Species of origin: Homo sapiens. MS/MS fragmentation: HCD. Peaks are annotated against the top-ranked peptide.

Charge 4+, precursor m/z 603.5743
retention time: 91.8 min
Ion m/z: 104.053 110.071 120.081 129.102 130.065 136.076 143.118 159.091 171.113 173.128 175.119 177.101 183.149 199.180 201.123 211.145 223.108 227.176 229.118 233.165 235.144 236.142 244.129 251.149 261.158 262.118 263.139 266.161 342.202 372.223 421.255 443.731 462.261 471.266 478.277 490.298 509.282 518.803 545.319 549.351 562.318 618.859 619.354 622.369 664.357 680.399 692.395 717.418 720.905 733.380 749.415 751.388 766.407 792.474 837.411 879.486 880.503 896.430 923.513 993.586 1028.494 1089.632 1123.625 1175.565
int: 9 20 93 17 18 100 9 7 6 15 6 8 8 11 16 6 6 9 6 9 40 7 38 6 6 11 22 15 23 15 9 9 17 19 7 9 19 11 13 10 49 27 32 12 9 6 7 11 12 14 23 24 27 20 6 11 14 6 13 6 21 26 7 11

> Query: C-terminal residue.
Q = glutamine.

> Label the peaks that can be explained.
244.129: y2 | 372.223: y3 | 509.282: y4 | 622.369: y5 | 792.474: y7 | 923.513: y8 | 462.261: y8^2 | 518.803: y9^2 | 1123.625: y10 | 562.318: y10^2 | 618.859: y11^2 | 692.395: y12^2 | 720.905: y13^2 | 749.415: y14^2 | 171.113: b2 | 421.255: b4 | 478.277: b5 | 664.357: b6 | 751.388: b7 | 1028.494: b10 | 1175.565: b11 | 733.380: b7-H2O | 143.118: a2 | 173.128: internal-LS-CO | 199.180: internal-LI-CO | 201.123: internal-LS | 227.176: internal-LI | 233.165: internal-FL-CO | 251.149: internal-IH | 261.158: internal-FL | 262.118: internal-GGF | 266.161: internal-HK | 104.053: imm. M | 110.071: imm. H | 120.081: imm. F | 136.076: imm. Y | 159.091: imm. W

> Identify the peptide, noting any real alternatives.
VAIHGWSYGGFLSLMGLIHKPQ
Probability: 0.99

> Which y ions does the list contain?
y2, y3, y4, y5, y7, y8, y9, y10, y11, y12, y13 and y14.

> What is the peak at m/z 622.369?
The ion at m/z 622.369 is y5, corresponding to the last 5 residues (IHKPQ), charge 1+.

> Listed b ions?
b2, b4, b5, b6, b7, b10 and b11.